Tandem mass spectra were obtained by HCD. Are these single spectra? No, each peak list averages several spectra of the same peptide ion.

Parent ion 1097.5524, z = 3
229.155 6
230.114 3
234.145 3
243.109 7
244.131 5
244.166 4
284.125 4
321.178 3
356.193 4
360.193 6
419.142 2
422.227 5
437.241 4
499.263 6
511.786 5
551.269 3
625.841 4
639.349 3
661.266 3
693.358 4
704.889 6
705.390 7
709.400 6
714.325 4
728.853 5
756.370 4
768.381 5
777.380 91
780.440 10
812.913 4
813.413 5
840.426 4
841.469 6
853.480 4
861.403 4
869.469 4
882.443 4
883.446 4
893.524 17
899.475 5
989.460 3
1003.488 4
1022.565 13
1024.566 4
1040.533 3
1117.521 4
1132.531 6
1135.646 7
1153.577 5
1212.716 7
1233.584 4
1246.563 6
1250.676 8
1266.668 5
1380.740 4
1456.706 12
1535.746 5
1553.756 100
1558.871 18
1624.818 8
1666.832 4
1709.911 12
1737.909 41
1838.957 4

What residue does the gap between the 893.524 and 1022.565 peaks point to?
For a gap of 129.041, the match is glutamate (E), with residue mass 129.043.

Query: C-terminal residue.
That is lysine (K).

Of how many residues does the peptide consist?
Its length is 29 residues.

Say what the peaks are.
234.15: y(2)+ | 321.18: y(3)+ | 422.23: y(4)+ | 551.27: y(5)+ | 714.33: y(6)+ | 861.40: y(7)+ | 989.46: y(8)+ | 1117.52: y(9)+ | 1246.56: y(10)+ | 1456.71: y(12)+ | 728.85: y(12)++ | 1666.83: y(14)+ | 499.26: b(4)+ | 709.40: b(6)+ | 780.44: b(7)+ | 893.52: b(8)+ | 1022.57: b(9)+ | 511.79: b(9)++ | 1135.65: b(10)+ | 1250.68: b(11)+ | 625.84: b(11)++ | 1624.82: b(15)+ | 812.91: b(15)++ | 1737.91: b(16)+ | 768.38: b(14)-H2O++ | 1709.91: a(16)+ | 419.14: DSTD internal | 437.24: PPIE internal | 693.36: PPIEQQ internal | 813.41: b(15)++ iso1

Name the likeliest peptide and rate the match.
VQRDPLAIEIDSTDALPPIEQQFYETSSK
Estimated probability: 0.98
Not ruled out: none close

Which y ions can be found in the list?
y2, y3, y4, y5, y6, y7, y8, y9, y10, y12 and y14.

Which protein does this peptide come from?
ATP-dependent RNA helicase DbpA (dbpA, P21693), residues 198 to 226.

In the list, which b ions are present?
b4, b6, b7, b8, b9, b10, b11, b15 and b16.